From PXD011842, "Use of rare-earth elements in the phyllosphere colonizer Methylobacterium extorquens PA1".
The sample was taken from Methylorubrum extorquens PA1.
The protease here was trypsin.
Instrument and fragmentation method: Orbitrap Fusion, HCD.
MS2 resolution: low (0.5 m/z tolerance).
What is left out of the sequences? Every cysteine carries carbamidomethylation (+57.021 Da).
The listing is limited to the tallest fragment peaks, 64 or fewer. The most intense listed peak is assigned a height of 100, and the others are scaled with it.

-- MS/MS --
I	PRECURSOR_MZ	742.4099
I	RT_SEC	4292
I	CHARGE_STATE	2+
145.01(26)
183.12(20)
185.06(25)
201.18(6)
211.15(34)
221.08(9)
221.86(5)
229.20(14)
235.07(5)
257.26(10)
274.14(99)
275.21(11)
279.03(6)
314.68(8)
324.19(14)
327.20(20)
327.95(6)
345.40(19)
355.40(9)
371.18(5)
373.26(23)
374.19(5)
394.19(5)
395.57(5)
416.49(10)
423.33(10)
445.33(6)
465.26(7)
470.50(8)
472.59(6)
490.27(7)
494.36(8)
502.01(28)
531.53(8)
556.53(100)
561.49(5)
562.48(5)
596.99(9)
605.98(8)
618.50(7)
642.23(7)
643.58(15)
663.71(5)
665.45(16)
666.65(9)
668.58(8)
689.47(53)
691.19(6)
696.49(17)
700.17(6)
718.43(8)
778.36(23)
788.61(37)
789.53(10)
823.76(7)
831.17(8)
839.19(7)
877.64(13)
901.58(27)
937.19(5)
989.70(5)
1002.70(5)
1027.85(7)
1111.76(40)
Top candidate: SGEVPLLVASDVAAR, 99%
Modified residues: none | Formula: C64H110N18O22 | Theoretical neutral mass: 1482.8042 Da | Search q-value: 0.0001
Interpreted peaks: 145.01 b2, 229.20 y2-NH3, 274.14 b3, 345.40 y7++ or a4, 373.26 b4, 374.19 b4 13C, 416.49 y4, 470.50 b5, 556.53 y11++, 596.99 y12-H2O++, 605.98 y12++, 618.50 y6, 668.58 a7, 689.47 y7, 696.49 b7, 788.61 y8, 789.53 y8 13C, 901.58 y9, 1111.76 y11